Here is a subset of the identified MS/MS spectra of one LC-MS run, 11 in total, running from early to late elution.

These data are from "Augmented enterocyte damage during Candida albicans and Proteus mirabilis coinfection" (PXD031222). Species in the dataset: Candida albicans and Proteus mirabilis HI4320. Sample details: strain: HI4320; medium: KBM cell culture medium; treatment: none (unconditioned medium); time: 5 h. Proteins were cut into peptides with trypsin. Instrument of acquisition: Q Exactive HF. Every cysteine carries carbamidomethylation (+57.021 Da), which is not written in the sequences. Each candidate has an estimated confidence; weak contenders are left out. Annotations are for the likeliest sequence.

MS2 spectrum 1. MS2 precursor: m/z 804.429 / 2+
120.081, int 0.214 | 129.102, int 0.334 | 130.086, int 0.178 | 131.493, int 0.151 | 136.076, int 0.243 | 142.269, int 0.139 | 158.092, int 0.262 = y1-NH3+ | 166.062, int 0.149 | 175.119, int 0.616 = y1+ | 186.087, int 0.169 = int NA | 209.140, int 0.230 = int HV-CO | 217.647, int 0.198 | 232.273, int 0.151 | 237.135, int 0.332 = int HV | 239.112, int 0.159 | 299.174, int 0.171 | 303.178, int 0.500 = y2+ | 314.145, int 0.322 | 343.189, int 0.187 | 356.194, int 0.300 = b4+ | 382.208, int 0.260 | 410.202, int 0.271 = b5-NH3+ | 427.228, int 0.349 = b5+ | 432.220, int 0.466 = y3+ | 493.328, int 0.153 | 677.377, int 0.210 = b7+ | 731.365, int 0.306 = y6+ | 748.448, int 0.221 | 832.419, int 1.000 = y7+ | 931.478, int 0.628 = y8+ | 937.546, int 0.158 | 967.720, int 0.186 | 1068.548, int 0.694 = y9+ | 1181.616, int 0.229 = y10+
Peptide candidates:
1. AGINAIHVTLADEQR (0.99)
Monoisotopic mass: 1606.8427 Da
Explained intensity: 65%
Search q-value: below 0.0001
Species: Proteus mirabilis

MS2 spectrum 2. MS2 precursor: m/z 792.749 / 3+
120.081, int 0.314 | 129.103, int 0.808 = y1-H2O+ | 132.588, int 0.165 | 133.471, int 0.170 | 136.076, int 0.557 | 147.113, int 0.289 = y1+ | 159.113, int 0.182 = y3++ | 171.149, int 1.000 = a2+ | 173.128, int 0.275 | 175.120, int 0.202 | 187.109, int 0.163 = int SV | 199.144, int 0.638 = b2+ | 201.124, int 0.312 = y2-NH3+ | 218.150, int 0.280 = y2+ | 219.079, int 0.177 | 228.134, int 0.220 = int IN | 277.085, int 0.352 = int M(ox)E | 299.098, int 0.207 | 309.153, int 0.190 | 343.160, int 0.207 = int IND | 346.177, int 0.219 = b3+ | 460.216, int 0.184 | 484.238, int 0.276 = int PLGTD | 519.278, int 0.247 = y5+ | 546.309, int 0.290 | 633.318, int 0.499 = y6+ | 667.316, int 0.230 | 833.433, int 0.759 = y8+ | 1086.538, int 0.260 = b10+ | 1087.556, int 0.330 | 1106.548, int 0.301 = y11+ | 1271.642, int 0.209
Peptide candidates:
1. VVM(ox)EKPLGTDLASSVSINDSVAK (0.90)
Monoisotopic mass: 2375.2254 Da
Explained intensity: 67%
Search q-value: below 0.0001
Species: Proteus mirabilis

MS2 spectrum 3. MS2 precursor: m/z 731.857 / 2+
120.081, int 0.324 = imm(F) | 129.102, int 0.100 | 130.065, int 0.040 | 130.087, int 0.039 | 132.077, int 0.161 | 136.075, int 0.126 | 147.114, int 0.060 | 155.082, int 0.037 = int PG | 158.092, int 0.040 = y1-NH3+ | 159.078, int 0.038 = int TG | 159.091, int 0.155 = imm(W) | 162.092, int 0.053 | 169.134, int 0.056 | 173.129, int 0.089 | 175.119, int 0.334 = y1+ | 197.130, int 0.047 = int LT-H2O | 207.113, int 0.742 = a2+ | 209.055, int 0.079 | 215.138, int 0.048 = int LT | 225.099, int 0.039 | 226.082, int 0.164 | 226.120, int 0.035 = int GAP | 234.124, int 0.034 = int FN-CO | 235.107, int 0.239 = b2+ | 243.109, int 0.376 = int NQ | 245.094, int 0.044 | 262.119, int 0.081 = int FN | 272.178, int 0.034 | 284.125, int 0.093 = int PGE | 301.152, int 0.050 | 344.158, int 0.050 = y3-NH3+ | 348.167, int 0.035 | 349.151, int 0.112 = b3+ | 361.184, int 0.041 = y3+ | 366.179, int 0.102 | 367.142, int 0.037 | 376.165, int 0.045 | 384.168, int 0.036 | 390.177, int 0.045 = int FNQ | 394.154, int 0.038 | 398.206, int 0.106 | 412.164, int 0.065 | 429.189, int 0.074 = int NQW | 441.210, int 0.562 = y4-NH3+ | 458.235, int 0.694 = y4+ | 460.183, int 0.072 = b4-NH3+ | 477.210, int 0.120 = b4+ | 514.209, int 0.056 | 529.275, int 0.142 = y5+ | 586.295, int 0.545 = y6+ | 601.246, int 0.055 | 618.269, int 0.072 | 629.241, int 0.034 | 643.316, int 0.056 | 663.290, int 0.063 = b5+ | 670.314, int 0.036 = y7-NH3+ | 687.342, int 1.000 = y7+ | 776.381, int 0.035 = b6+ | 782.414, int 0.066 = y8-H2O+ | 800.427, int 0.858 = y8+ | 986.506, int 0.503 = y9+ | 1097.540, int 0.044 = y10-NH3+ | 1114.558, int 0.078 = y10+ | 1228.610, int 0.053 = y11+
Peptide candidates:
1. SFNQWLTGAPGER (0.99)
Monoisotopic mass: 1461.7001 Da
Explained intensity: 81%
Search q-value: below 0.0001
Species: Proteus mirabilis

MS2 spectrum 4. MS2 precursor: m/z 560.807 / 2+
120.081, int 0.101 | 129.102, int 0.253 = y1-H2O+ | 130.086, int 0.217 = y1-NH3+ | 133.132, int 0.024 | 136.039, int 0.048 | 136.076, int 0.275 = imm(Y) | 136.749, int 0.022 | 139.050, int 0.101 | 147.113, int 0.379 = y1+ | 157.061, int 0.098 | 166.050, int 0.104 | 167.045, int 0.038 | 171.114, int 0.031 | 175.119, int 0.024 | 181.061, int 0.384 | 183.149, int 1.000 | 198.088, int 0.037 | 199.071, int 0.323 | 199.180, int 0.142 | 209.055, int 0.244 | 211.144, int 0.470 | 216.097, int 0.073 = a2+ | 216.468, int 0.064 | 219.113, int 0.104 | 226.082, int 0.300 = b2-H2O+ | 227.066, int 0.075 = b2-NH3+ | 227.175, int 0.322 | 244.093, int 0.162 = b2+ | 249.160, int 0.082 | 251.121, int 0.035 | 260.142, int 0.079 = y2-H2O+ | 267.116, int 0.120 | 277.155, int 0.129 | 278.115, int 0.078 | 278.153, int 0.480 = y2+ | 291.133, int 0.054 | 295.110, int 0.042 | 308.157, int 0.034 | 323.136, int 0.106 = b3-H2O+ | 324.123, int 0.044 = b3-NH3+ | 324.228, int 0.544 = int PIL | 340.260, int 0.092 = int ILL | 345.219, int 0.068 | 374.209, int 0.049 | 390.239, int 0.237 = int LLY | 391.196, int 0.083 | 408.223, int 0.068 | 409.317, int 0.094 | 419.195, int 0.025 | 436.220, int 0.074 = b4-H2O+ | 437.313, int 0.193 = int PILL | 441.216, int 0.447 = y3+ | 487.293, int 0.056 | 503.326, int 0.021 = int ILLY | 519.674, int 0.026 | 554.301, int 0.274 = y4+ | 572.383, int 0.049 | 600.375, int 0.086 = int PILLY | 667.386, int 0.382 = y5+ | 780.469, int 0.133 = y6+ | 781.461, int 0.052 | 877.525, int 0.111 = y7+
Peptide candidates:
1. ENPILLYMK (0.99)
Monoisotopic mass: 1119.5998 Da
Explained intensity: 51%
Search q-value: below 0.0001
Species: Proteus mirabilis

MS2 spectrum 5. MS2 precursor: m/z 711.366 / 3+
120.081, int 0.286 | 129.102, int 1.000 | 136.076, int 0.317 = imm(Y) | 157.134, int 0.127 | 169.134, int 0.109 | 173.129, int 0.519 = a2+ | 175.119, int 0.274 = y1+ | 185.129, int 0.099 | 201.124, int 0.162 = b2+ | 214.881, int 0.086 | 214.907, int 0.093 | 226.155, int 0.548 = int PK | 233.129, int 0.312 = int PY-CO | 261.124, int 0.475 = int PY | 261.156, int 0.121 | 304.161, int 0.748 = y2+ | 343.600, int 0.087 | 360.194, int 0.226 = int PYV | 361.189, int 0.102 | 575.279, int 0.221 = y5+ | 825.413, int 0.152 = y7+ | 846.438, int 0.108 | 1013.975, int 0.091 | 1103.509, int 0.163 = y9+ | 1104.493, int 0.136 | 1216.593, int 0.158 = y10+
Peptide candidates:
1. SLPKPYVMLYDLHGVDER (0.90)
Monoisotopic mass: 2131.0772 Da
Explained intensity: 64%
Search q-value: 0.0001
Species: Proteus mirabilis

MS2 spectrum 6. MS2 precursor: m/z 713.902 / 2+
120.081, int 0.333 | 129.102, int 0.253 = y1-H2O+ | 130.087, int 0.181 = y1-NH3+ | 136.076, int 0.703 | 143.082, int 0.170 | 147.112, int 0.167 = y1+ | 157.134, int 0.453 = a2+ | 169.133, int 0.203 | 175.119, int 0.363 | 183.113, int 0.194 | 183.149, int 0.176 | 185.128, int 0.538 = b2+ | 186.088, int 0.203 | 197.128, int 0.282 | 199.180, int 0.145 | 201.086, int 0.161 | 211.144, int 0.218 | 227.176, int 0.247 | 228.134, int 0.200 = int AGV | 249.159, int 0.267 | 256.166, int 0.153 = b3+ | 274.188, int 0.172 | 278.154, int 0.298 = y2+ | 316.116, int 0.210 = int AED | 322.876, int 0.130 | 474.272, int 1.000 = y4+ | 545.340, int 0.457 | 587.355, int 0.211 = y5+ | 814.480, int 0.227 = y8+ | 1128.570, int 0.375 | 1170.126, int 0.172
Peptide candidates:
1. IAAEDIAGVLPVMK (0.99)
Monoisotopic mass: 1425.7901 Da
Explained intensity: 44%
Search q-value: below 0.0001
Species: Proteus mirabilis

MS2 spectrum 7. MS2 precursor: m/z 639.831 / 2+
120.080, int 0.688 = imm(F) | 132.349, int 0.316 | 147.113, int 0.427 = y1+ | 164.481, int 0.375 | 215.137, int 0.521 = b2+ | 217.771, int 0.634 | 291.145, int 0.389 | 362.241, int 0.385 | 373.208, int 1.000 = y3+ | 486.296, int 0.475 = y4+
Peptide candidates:
1. LTMNFWLPEK (0.90)
Monoisotopic mass: 1277.6478 Da
Explained intensity: 60%
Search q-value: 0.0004
Species: Proteus mirabilis

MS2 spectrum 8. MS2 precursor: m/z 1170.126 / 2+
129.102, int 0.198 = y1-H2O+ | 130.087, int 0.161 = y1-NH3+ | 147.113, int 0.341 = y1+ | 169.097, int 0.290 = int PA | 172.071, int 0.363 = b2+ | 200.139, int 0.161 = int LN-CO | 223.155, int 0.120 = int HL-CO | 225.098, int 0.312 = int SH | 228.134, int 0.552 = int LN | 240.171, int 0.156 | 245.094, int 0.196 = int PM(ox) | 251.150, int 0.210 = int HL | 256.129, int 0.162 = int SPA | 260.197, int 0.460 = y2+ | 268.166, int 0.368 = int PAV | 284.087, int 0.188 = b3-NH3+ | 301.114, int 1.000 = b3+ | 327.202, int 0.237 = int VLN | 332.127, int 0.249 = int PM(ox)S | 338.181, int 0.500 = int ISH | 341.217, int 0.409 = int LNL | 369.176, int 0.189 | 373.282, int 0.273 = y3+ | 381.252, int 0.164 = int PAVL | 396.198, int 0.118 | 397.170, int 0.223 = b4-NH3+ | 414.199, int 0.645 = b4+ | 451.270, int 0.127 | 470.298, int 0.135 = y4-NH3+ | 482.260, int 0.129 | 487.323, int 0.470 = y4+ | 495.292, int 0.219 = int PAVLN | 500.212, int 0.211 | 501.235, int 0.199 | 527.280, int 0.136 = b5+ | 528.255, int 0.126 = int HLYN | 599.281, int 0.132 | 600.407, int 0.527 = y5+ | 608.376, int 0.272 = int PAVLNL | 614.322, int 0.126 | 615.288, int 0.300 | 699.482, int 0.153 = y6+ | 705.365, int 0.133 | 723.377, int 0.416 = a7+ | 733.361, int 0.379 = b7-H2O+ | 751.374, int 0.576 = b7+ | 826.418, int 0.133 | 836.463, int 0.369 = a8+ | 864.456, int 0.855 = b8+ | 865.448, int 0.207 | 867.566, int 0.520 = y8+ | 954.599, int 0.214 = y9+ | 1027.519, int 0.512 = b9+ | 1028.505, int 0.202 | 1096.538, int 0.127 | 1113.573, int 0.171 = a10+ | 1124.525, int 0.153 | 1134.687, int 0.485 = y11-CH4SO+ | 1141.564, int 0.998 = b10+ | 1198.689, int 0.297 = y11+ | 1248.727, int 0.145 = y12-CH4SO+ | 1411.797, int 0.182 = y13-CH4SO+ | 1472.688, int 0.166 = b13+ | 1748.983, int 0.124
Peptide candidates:
1. GNELISHLYNPM(ox)SPAVLNLIK (0.99)
Monoisotopic mass: 2338.2355 Da
Explained intensity: 85%
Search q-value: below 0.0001
Species: Proteus mirabilis

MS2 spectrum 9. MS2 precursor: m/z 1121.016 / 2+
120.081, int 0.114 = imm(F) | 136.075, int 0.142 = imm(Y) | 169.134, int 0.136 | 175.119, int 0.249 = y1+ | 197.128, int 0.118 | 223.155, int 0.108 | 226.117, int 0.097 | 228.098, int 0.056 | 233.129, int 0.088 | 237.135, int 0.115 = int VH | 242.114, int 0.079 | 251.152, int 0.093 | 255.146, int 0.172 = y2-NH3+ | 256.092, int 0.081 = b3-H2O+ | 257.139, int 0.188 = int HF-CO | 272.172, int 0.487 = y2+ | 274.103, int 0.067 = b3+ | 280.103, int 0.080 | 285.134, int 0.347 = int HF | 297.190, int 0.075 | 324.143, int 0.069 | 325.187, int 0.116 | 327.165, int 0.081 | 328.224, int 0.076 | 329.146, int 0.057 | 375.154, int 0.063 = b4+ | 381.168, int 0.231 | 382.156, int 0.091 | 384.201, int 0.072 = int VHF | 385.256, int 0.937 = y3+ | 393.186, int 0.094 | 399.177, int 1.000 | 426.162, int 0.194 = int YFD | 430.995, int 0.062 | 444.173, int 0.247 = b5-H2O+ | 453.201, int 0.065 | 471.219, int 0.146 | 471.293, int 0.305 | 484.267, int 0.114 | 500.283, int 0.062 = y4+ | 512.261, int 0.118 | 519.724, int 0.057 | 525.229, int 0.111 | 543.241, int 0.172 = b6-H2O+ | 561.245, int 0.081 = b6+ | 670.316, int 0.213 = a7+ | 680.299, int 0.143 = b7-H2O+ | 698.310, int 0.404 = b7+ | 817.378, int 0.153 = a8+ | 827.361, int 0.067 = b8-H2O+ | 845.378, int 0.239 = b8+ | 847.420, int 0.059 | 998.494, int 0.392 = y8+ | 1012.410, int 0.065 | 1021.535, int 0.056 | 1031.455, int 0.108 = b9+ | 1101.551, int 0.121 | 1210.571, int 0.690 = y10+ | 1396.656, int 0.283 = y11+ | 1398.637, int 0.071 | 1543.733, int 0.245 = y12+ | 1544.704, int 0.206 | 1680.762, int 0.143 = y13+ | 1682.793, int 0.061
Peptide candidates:
1. DTGTSVHFWPDSTYFDIPR (0.99)
Monoisotopic mass: 2240.0174 Da
Explained intensity: 61%
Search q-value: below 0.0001
Species: Proteus mirabilis

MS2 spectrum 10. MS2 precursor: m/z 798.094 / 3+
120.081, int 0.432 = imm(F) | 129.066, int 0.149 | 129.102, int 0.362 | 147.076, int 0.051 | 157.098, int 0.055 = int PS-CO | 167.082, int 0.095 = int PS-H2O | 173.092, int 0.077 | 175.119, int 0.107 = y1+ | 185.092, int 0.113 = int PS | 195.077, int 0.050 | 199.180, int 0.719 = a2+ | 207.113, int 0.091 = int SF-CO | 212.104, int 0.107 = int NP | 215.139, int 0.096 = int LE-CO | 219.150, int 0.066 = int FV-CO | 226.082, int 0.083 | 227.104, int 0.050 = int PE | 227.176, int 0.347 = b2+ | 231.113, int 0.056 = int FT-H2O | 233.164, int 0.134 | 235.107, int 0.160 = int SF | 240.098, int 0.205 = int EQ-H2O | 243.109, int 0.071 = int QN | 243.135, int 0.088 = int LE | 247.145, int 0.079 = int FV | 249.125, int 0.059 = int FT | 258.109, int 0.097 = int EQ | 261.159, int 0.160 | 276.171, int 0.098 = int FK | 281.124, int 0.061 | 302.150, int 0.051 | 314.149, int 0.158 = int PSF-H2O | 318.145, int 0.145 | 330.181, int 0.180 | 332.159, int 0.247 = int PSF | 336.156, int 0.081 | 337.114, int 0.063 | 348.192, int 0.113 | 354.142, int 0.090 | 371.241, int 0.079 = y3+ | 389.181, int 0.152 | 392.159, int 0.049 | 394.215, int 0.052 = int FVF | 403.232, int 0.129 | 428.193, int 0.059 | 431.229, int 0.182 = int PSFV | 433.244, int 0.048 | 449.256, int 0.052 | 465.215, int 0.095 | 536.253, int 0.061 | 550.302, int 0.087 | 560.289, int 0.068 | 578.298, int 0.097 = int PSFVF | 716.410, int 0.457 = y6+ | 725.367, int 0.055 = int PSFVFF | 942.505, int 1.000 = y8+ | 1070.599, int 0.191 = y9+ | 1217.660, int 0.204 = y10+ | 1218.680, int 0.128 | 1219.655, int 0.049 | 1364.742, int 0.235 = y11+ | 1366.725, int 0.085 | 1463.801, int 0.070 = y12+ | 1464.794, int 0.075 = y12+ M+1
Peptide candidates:
1. LLEQNPSFVFFKPEPFTPVR (0.90)
Monoisotopic mass: 2391.2627 Da
Explained intensity: 68%
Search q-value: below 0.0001
Species: Proteus mirabilis

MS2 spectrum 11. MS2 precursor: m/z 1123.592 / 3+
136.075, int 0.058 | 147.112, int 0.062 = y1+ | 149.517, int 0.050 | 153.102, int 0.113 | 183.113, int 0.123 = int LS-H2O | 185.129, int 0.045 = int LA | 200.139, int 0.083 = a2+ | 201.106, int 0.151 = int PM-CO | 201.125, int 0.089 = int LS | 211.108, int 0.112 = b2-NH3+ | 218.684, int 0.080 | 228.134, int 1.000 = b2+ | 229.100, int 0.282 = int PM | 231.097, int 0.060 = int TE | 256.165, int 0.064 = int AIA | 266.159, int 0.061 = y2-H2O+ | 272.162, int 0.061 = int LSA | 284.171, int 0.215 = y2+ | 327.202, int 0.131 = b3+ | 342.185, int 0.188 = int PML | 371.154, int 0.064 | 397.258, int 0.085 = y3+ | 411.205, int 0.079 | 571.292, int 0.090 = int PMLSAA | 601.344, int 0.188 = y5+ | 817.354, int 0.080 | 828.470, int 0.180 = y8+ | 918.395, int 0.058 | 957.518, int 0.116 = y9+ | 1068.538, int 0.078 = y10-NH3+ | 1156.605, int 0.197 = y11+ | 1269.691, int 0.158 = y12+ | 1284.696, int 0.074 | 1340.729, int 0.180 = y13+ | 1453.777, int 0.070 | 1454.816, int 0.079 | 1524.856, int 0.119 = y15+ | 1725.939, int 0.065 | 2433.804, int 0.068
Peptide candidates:
1. LNVPMLSAAMDTVTEASLAIALAQEGGIGFIHK (0.90)
Monoisotopic mass: 3367.7520 Da
Explained intensity: 81%
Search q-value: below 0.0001
Species: Proteus mirabilis